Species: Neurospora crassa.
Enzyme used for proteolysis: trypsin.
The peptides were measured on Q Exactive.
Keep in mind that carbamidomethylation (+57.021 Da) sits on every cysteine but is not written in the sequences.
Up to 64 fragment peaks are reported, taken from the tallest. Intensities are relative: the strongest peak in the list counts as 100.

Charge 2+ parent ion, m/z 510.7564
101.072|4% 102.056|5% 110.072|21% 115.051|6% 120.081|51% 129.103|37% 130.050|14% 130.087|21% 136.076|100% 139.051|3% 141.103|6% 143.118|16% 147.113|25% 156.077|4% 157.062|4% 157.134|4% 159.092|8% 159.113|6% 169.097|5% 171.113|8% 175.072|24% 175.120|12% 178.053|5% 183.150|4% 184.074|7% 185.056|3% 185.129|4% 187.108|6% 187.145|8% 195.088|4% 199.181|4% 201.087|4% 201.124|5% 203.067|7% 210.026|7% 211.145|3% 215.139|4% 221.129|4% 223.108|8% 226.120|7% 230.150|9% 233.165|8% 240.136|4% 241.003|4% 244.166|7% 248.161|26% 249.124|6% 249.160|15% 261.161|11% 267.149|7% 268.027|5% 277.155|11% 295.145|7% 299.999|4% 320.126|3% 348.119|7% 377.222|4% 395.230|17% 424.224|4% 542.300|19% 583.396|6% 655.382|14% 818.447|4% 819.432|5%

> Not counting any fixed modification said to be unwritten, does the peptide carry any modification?
The answer is no.

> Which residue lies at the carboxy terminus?
Lysine, i.e. K.

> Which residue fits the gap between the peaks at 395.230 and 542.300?
The observed gap, 147.070, agrees with the residue mass of phenylalanine (F), 147.068.

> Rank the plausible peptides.
DSYLFFTK, secure

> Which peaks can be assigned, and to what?
| m/z | ion |
|---|---|
| 136.08 | Y immonium |
| 120.08 | F immonium |
| 129.10 | y(1)-H2O |
| 248.16 | y(2) |
| 147.11 | y(1) |
| 175.07 | a(2) |
| 130.09 | y(1)-NH3 |
| 542.30 | y(4) |
| 395.23 | y(3) |
| 249.16 | int(YL-CO) |
| 655.38 | y(5) |
| 261.16 | int(LF) |
| 277.16 | int(YL) |
| 230.15 | y(2)-H2O |
| 233.17 | int(LF-CO) |
| 267.15 | int(FF-CO) |
| 348.12 | b(3)-H2O |
| 295.15 | int(FF) |
| 203.07 | b(2) |
| 249.12 | int(FT) |
| 221.13 | int(FT-CO) |
| 377.22 | y(3)-H2O |
| 818.45 | y(6) |
| 424.22 | int(YLF) |
| 185.06 | b(2)-H2O |

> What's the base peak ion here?
The peak at m/z 136.076 is Y immonium: the immonium ion of tyrosine.